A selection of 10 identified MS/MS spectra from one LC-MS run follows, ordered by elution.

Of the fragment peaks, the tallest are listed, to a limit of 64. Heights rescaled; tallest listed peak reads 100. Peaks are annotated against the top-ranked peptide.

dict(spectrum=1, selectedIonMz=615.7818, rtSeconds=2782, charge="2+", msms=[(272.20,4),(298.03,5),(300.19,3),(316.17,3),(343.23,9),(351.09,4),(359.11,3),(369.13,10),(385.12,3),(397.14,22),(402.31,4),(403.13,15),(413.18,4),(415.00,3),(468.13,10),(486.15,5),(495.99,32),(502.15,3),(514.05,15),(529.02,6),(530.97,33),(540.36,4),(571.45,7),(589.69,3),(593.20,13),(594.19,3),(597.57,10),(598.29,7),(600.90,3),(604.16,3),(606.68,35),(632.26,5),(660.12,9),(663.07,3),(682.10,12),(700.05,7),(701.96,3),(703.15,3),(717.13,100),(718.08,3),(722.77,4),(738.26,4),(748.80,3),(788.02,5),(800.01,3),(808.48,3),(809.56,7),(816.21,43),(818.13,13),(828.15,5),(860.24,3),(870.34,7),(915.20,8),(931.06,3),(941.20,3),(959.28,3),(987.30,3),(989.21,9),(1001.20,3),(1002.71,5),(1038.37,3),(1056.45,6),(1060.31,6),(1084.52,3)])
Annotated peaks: y2 +C[Nethylmaleimide]R (403.13); y3 +Q (530.97); y4 +W (717.13); y5 +V (816.21); y6 +V (915.20); b4 (415.00); b5 +V (514.05); b7 +WQ (828.15); b8 +C[Nethylmaleimide] (1056.45); b3-18 (298.03); b4-18 (397.14); b5-18 (495.99); b6-18 (682.10); b8-18 (1038.37); precursor-18^2 (606.68); y4 13C (718.08)
First choice: EGEVVWQC[Nethylmaleimide]R (very high, 99%)
Mods: N-ethylmaleimide on C8
Order not shown by the fragments: E1-E3

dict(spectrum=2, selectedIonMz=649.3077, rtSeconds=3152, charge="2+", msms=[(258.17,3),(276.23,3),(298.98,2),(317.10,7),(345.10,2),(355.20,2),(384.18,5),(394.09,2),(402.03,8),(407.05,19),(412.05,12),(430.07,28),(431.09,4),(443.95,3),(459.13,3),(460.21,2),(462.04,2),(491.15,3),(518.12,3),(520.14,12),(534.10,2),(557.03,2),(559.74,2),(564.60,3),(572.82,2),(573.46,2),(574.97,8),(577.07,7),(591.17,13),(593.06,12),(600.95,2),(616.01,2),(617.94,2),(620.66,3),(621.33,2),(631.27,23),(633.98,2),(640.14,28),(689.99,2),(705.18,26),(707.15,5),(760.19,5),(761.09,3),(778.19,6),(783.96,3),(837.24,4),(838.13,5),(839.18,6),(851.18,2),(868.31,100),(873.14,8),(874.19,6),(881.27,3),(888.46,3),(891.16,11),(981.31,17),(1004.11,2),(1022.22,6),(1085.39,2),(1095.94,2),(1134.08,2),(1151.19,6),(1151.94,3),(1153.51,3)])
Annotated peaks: y3 +MEK (407.05); y4 +L (520.14); y5 +A (591.17); y6 +N (705.18); y7 +Y (868.31); y8 +I (981.31); y8^2 (491.15); y10 +GD (1153.51); y11^2 +S (620.66); b4 (317.10); b5 +I (430.07); b6 +Y (593.06); b7 +N (707.15); b8 +A (778.19); b9 +L (891.16); b10 +M (1022.22); y7-17 (851.18); b4-18 (298.98); b5-18 (412.05); b6-18 (574.97); b8-18 (760.19); a5 (402.03); precursor-18^2 (640.14); b5 13C (431.09)
First choice: GSGDIYNALMEK (very high, 99%)
Mods: none
Order not shown by the fragments: G3-D4, E11-K12

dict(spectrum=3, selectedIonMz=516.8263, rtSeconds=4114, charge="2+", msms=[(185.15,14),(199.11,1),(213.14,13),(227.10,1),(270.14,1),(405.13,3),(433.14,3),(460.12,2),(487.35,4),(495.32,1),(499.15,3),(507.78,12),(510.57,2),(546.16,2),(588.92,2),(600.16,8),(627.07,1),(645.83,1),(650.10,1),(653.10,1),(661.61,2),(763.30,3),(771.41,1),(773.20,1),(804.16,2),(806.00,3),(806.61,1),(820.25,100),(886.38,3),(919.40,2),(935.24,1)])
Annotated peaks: y4 (487.35); y5 +I (600.16); y6 +Y (763.30); y7 +G (820.25); y8 +V (919.40); b2 +LV (213.14); b4 +GY (433.14); b5 +I (546.16); b8 +NII (886.38); a2 (185.15); a4 (405.13); precursor-18^2 (507.78)
First choice: LVGYINIIK (very high, 99%)
Mods: none
Order not shown by the fragments: N6-I8

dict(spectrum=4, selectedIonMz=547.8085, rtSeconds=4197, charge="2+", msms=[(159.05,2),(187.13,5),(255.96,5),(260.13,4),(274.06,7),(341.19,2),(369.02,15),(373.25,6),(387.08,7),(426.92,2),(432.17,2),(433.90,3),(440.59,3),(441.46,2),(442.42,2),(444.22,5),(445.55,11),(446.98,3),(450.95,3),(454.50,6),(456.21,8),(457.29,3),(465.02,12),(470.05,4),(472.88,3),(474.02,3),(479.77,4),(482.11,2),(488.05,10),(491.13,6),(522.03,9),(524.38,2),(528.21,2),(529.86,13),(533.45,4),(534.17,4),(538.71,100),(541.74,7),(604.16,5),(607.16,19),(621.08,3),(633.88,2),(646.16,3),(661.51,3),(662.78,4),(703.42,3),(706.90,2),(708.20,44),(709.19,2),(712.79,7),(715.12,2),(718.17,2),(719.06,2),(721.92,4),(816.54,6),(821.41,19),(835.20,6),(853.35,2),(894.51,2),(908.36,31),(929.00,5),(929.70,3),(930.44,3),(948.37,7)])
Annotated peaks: y2 +LK (260.13); y3 +L (373.25); y4 +A (444.22); y5 +Y (607.16); y6 +T (708.20); y7 +L (821.41); y8 +S (908.36); b2 +DA (187.13); b3 +S (274.06); b4 +L (387.08); b5 +T (488.05); b8 +YAL (835.20); b9 +L (948.37); b3-18 (255.96); b4-18 (369.02); b5-18 (470.05); b9-18 (930.44); a2 (159.05); precursor-18^2 (538.71); y6 13C (709.19)
First choice: DASLTYALLK (very high, 99%)
Mods: none
Order not shown by the fragments: D1-A2

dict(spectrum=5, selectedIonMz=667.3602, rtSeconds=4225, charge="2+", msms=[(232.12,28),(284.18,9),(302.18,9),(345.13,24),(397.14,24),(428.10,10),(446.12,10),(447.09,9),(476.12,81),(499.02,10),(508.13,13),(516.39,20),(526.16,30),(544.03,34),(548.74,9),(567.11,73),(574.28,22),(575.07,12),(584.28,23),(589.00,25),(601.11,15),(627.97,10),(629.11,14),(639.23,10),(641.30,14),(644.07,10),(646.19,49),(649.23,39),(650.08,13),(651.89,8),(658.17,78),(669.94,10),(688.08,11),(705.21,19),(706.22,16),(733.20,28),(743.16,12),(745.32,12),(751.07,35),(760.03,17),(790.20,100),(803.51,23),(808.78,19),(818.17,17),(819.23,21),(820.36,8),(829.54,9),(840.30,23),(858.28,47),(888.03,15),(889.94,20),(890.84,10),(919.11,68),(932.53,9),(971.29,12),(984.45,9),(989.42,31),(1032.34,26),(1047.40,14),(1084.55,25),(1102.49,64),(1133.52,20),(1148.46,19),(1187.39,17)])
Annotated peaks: y2 +GR (232.12); y3 +I (345.13); y4 +M (476.12); y5 +I (589.00); y6 +G (646.19); y7 +S (733.20); y8 +G (790.20); y9 +E (919.11); y10 +L (1032.34); y11 +T (1133.52); y11^2 (567.11); b3 +SIT (302.18); b5 +LE (544.03); b6 +G (601.11); b7 +S (688.08); b8 +G (745.32); b9 +I (858.28); b10 +M (989.42); b11 +I (1102.49); b4-18 (397.14); b5-18 (526.16); b9-18 (840.30); b10-18 (971.29); b11-18 (1084.55); precursor-18^2 (658.17)
First choice: SITLEGSGIMIGR (very high, 99%)
Mods: none
Order not shown by the fragments: S1-I2, G12-R13

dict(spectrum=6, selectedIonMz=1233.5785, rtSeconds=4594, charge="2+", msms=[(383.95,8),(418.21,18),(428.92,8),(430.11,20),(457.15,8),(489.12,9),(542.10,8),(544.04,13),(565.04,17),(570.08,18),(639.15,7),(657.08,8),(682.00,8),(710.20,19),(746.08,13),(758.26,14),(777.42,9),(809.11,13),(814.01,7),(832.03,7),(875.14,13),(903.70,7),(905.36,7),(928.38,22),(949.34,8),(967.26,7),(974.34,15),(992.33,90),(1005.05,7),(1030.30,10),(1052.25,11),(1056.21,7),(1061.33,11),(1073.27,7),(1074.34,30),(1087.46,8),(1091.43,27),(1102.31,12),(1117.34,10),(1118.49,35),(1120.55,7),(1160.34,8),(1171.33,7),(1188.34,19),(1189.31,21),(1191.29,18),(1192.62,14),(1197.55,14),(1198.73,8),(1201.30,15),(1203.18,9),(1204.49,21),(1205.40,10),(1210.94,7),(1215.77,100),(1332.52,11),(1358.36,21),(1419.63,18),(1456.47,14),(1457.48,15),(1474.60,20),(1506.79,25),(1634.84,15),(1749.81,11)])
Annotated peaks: y4 (430.11); y5 +N (544.04); y7 +TL (758.26); y8 +M[Oxidation] (905.36); y9 +S (992.33); y10 +V (1091.43); y11 +L (1204.49); y12 +Q (1332.52); y13 +S (1419.63); y13^2 (710.20); y14 +S (1506.79); y15 +Q (1634.84); y16 +D (1749.81); b5 (489.12); b13 (1474.60); y6-18 (639.15); y9-18 (974.34); b9-17 (1030.30); b10-17 (1117.34); b12-17 (1358.36); b13-18 (1456.47); b13-17 (1457.48); y11 13C (1205.40)
First choice: QSSVSC[Nethylmaleimide]DQSSQLVSM[Oxidation]TLNPVSK (very high, 99%)
Mods: N-ethylmaleimide on C6 and oxidation on M15
Order not shown by the fragments: Q1-S5, T16-L17, P19-K22

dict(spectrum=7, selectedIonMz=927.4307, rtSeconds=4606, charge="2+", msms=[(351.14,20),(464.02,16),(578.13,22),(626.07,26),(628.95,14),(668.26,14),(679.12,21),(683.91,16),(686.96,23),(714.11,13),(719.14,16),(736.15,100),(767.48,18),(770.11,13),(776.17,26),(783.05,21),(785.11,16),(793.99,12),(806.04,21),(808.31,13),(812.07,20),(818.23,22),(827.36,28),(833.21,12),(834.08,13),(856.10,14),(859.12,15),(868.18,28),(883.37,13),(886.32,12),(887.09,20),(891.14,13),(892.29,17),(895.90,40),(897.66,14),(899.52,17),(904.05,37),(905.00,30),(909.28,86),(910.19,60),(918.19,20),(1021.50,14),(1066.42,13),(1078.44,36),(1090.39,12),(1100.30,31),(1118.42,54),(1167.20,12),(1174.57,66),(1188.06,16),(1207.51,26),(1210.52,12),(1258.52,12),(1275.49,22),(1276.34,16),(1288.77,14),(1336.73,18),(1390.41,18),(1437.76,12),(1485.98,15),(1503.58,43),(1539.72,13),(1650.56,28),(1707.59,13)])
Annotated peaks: y3 +FGK (351.14); y4 +I (464.02); y5 +N (578.13); y6 +T (679.12); y7 +G (736.15); y9 +VW (1021.50); y10 +G (1078.44); y11 +E (1207.51); y12 +E (1336.73); y13 +T (1437.76); y15^2 +SE (827.36); b7 (776.17); b8 +G (833.21); b10 +VW (1118.42); b13 +GTN (1390.41); b14 +I (1503.58); b15 +F (1650.56); b16 +G (1707.59); b6-18 (628.95); b10-18 (1100.30); b12-18 (1258.52); y13^2 or y7-17 (719.14); precursor-18^2 (918.19)
First choice: AESETEEGVWGTNIFGK (very high, 99%)
Mods: none
Order not shown by the fragments: A1-E2, S3-E4, V9-W10

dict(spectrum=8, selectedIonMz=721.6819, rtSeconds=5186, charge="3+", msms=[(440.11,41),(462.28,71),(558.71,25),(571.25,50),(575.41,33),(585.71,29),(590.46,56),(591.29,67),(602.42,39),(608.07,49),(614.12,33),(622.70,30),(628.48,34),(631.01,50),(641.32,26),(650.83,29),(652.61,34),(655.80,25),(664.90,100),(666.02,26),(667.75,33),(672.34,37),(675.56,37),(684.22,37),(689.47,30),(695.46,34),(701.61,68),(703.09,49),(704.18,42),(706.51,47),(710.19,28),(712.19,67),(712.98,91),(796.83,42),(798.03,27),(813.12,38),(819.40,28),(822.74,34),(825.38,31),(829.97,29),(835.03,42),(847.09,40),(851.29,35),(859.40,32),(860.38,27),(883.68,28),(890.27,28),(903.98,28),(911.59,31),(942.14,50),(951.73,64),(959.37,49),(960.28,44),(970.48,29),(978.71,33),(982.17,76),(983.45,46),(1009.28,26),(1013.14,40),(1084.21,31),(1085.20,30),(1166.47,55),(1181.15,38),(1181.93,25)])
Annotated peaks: y4 (440.11); y5 +M (571.25); y6 +L (684.22); y7 +E (813.12); y8 +E (942.14); y9 +A (1013.14); y10 +A (1084.21); y11^2 +P (591.29); y12^2 +F (664.90); b6 (835.03); b7 +F (982.17); b9^2 +PA (575.41); b11^2 +AE (675.56); b13^2 +EL (796.83); b16^2 +MGH (959.37); b17^2 +V (1009.28); y12-18^2 (655.80)
First choice: YRAEWEFPAAEELMGHVK (very high, 99%)
Mods: none
Order not shown by the fragments: Y1-E6, G15-H16

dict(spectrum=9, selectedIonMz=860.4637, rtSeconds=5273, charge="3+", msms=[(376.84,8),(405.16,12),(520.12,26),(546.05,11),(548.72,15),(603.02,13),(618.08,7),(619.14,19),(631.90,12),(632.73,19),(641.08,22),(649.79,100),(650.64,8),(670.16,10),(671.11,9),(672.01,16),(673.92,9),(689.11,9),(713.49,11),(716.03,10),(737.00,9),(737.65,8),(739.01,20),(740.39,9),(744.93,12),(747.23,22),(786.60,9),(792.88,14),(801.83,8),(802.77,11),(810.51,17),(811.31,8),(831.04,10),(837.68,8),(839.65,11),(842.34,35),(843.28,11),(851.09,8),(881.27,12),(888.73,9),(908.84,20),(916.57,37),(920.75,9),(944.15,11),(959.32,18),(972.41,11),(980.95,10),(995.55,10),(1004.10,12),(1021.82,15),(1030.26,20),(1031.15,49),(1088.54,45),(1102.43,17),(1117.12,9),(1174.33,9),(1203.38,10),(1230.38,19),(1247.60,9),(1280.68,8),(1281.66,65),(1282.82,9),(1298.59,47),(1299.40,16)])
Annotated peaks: y3 +TER (405.16); y4 +D (520.12); y5 +V (619.14); y6 +Q (747.23); y8 +VI (959.32); y9 +E (1088.54); y11 +PI (1298.59); y11^2 (649.79); y14^2 +TGQ (792.88); y17^2 +AAN (920.75); b7 (810.51); b8 +A (881.27); b9 +N (995.55); b10^2 +T (548.72); b12 +GQ (1281.66); b17^2 (916.57); b18^2 +Q (980.95); y7-18 (842.34); b22^2 or y22-18^2 (1203.38); b7 13C (811.31); y7-18 13C (843.28); b12 13C (1282.82); y11 13C (1299.40)
First choice: RLNEILAANTGQPIEVIQVDTER (very high, 99%)
Mods: none
Order not shown by the fragments: R1-L6, G11-Q12, P13-I14, V16-I17, T21-R23

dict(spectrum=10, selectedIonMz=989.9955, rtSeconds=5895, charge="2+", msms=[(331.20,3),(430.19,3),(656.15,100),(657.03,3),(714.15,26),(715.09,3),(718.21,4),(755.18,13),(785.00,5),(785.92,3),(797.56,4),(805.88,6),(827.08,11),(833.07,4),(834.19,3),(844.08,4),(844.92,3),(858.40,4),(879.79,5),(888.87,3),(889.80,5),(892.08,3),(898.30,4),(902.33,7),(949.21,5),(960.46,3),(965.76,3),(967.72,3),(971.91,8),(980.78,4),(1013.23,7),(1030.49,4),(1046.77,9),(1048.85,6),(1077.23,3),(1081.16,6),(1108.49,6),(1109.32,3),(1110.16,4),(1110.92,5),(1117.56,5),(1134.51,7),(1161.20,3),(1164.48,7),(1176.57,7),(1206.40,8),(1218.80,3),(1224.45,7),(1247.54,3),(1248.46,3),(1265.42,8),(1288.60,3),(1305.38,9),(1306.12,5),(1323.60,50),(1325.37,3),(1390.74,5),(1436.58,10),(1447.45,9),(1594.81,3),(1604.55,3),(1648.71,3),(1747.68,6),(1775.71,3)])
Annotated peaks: y3 +VGR (331.20); y4 +V (430.19); y6 +PE (656.15); y7 +V (755.18); y8 +F (902.33); y9 +Q (1030.49); y10 +S (1117.56); y14 (1447.45); y15 +F (1594.81); b10 (949.21); b11 +Q (1077.23); b12 +F (1224.45); b13 +V (1323.60); b17 (1747.68); b9-18 (844.08); b12-18 (1206.40); b13-18 (1305.38); y6 13C (657.03)
First choice: EIAAFGGDTSQFVPEVVGR (very high, 99%)
Mods: none
Order not shown by the fragments: E1-A4, G6-T9, P14-E15, G18-R19

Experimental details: Cleavage enzyme: trypsin. The measurements used Orbitrap Fusion Lumos as the mass spectrometer and CID for fragmentation. The fragment scans are low resolution (about ±0.5 m/z).